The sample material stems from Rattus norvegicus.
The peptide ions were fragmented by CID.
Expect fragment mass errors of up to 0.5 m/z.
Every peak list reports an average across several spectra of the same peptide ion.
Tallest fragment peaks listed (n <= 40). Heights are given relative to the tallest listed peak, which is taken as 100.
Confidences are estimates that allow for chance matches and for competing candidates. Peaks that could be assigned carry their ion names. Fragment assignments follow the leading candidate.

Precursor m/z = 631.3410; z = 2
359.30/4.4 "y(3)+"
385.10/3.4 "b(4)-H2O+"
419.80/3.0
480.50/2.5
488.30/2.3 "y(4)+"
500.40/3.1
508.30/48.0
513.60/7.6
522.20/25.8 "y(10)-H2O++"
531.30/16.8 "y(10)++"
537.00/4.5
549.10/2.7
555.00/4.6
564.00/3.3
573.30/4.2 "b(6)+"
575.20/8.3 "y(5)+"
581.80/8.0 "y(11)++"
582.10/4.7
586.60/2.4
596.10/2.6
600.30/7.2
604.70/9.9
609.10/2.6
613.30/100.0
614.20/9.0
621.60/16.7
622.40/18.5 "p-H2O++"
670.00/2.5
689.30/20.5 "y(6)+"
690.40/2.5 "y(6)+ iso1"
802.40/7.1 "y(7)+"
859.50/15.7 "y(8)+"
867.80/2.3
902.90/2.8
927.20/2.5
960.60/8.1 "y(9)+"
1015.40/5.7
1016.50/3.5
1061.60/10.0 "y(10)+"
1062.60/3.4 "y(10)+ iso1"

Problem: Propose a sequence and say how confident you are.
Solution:
- VTTTGLNSEIAR - 99%